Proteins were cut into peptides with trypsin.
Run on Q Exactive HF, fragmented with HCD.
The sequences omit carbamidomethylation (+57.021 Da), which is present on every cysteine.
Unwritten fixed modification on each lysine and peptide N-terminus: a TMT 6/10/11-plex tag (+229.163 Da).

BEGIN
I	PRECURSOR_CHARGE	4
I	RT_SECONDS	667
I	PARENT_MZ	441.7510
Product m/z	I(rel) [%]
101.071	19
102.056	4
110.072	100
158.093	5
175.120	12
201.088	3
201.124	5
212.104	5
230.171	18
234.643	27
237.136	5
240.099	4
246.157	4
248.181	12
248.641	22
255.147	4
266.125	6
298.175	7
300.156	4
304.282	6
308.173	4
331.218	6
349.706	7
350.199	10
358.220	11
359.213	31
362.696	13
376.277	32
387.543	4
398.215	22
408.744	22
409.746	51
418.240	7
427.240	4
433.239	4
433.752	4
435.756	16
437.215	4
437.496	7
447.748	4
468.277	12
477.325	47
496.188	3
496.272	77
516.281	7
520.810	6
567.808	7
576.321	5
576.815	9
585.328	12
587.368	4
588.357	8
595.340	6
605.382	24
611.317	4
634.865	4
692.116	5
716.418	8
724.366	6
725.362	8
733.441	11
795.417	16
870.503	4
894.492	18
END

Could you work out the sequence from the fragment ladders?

Precursor: m/z 441.7510; charge: 4+; neutral mass: 1762.975 Da.

In the y series, reading runs from the C-terminus and begins at water plus a proton (19.018):
y1 376.277: +357.259 = K(+229.16)
y2 477.325: +101.048 = T
y3 605.382: +128.057 = Q
y4 733.441: +128.059 = Q
y5 870.503: +137.062 = H
Taking the last y ion from MH+ leaves 893.48 = an unresolved gap

b series (read from the N-terminus; start 1.007, a proton):
b1 359.213: +358.206 = E with the terminal +229.16
b2 496.272: +137.059 = H
b3 595.340: +99.068 = V
b5 795.417: +200.077 = a gap that could be A + E
b6 894.492: +99.075 = V

That gives EHV[200.077 Da]VHQQTK; these steps do not settle the rest.

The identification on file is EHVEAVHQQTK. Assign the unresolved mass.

Gap 200.077 -> EA (200.080)
Calculated mass 1762.973 Da; observed 1762.975 Da.

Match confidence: 99%
Matched peaks: 101.071 (Imm-Q); 102.056 (Imm-E); 110.072 (Imm-H); 201.088 (int EA); 230.171 (tag ion); 237.136 (int HV); 248.641 (b2++); 266.125 (int HQ); 298.175 (b3++); 300.156 (int VEA); 308.173 (int AVH); 331.218 (a1); 358.220 (y4-H2O++); 359.213 (b1); 362.696 (b4++); 376.277 (y1); 398.215 (b5++); 427.240 (y5-NH3++); 435.756 (y5++); 437.215 (int HVEA); 437.496 (p-NH3++++); 447.748 (b6++); 468.277 (a2); 477.325 (y2); 496.272 (b2); 516.281 (b7++); 520.810 (y7++); 576.321 (y8-H2O++); 576.815 (y8-NH3++); 585.328 (y8++); 587.368 (y3-H2O); 588.357 (y3-NH3); 595.340 (b3); 605.382 (y3); 634.865 (y9++); 716.418 (y4-NH3); 733.441 (y4); 795.417 (b5); 870.503 (y5); 894.492 (b6)